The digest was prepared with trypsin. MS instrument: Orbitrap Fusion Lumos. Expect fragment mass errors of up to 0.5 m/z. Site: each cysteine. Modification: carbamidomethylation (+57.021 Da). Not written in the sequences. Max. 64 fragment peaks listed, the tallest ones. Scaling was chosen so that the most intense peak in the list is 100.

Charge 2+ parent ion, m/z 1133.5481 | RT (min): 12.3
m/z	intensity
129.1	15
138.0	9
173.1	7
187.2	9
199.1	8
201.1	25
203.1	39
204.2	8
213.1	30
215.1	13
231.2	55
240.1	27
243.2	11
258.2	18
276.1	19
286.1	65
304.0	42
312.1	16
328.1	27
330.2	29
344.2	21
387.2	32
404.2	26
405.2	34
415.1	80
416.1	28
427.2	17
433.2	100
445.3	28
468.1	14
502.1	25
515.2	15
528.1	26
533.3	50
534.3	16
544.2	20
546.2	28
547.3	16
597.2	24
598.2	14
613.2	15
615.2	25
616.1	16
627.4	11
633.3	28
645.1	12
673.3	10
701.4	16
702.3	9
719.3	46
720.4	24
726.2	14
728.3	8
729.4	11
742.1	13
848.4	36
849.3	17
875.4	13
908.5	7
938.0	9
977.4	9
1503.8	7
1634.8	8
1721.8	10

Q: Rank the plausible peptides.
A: SDTEISLEVTDVEESVEKEK - 0.99

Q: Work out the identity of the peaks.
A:
129.1,y(1)-18
203.1,b(2)
258.2,y(2)-18
276.1,a(3) or y(2)
286.1,b(3)-18
304.0,b(3)
387.2,y(3)-17
404.2,y(3)
405.2,a(4)
415.1,b(4)-18
416.1,b(4)-18 13C
433.2,b(4)
515.2,y(4)-18
528.1,b(5)-18
533.3,y(4)
534.3,y(4) 13C
546.2,b(5)
615.2,b(6)-18
633.3,b(6)
701.4,y(6)-18
702.3,y(6)-18 13C
719.3,y(6)
720.4,y(6) 13C
728.3,b(7)-18
848.4,y(7)
849.3,y(7) 13C
875.4,b(8)
908.5,y(16)-18^2
977.4,y(8)
1503.8,y(13)-17
1634.8,b(15)

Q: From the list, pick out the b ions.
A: b2, b3, b4, b5, b6, b8 and b15.

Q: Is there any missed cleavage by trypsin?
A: The sequence shows 1: after K18.